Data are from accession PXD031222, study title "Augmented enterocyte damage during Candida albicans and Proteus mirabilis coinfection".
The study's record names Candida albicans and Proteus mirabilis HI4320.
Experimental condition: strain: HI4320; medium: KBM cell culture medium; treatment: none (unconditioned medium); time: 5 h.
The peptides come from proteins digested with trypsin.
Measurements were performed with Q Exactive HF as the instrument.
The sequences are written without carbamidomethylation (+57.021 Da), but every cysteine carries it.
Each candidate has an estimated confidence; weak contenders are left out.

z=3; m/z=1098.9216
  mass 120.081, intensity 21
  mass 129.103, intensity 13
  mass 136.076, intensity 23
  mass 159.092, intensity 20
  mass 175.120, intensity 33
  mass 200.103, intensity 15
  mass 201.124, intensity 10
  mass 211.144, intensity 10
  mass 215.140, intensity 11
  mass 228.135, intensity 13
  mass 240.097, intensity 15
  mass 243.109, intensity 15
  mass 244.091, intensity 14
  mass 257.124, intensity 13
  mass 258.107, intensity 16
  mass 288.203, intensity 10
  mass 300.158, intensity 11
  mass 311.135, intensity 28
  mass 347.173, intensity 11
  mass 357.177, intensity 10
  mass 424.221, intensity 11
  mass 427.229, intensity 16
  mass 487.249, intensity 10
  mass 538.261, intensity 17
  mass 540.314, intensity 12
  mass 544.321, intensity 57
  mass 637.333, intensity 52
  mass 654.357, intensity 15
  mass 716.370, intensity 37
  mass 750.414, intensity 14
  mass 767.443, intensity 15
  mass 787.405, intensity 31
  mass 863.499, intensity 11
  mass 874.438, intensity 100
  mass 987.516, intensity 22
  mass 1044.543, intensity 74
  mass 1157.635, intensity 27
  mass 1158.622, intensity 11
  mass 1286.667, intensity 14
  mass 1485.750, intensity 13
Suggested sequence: QQALNVLINQALLDQFAQELGISAGDQQIR
Est. probability: 0.90
Elemental formula: C143H236N42O47; Monoisotopic mass: 3293.7368 Da; Bonds covered: 14 of 29; From protein: Periplasmic chaperone PpiD (ppiD, B4EU57); Location: 89-118; Precursor neutral mass: 3293.743 Da
Peak assignments: y1 (175.120), y2 (288.203), y4 (544.321), y6 (716.370), y7 (787.405), y8 (874.438), y9 (987.516), y10 (1044.543), y11 (1157.635), y12 (1286.667), y14 (1485.750), b2 (257.124), b6 (654.357), b7 (767.443), b2-NH3 (240.097), b3-NH3 (311.135), b4-NH3 (424.221), b5-NH3 (538.261), b6-NH3 (637.333), b7-NH3 (750.414), b8-NH3 (863.499), internal QA (200.103), internal IS (201.124), internal LN (228.135), internal NQ (243.109), internal DQ (244.091), internal QE (258.107), internal ELG (300.158), internal QFA (347.173), internal LDQ (357.177), internal QALN (427.229), imm(F) (120.081)